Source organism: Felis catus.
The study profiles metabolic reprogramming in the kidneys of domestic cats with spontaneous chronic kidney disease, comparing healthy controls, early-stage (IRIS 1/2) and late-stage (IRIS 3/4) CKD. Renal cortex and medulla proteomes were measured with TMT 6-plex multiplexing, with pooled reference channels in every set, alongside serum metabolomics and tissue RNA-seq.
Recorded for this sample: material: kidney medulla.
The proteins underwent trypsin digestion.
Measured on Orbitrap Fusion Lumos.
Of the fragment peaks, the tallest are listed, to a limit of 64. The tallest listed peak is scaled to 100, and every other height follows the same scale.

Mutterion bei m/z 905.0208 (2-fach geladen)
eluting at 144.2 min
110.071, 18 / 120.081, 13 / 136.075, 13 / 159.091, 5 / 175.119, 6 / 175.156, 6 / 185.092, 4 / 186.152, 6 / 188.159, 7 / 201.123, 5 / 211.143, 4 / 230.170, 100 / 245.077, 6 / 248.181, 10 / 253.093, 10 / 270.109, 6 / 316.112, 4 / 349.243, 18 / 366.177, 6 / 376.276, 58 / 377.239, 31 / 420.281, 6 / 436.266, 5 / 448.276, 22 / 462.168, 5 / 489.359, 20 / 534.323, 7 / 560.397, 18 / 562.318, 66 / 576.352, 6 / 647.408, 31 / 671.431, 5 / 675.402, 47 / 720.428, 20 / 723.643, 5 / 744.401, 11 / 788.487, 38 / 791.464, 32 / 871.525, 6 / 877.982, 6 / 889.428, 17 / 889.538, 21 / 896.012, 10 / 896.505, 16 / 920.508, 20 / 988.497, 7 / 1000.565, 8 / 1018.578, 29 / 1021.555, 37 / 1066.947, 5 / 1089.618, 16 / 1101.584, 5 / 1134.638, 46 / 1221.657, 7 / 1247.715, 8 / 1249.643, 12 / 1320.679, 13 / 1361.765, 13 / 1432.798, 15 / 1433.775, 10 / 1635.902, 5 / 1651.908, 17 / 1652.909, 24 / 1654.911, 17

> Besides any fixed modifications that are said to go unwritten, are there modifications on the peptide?
Yes, the peptide bears a TMT 6/10/11-plex tag on the N-terminus, carbamidomethylation on C9 and a TMT 6/10/11-plex tag on K12.

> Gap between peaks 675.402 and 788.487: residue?
A difference of 113.085 is observed; it matches leucine or isoleucine (L/I), residue mass 113.084.

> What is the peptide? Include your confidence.
[TMT6plex]-FANILTEAC[Carbamidomethyl]ALK[TMT6plex] (prob. 99%)

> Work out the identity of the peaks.
imm F 120.081; cleaved tag 230.170; a(1) 349.243; y(1) 376.276; b(1) 377.239; a(2) 420.281; b(2) 448.276; int. TEAC[Carbamidomethyl] 462.168; y(2) 489.359; a(3) 534.323; y(3) 560.397; b(3) 562.318; a(4) 647.408; b(4) 675.402; y(4) 720.428; b(5) 788.487; y(5) 791.464; b(6)-18 871.525; b(6) 889.538; parent-18^2 896.012; parent-17^2 896.505; y(6) 920.508; b(7)-18 1000.565; b(7) 1018.578; y(7) 1021.555; b(8) 1089.618; y(8) 1134.638; a(9) 1221.657; y(9) 1247.715; b(9) 1249.643; b(10) 1320.679; y(10) 1361.765; y(11) 1432.798; b(11) 1433.775

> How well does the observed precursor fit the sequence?
Against the calculated m/z of 905.0209, the error is -0.1 ppm.

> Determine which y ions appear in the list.
y1, y2, y3, y4, y5, y6, y7, y8, y9, y10 and y11.

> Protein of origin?
medium-chain acyl-CoA ligase (ACSM3, A0ABI7Z2V9), residues 107 to 118.

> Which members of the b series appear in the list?
b1, b2, b3, b4, b5, b6, b7, b8, b9, b10 and b11.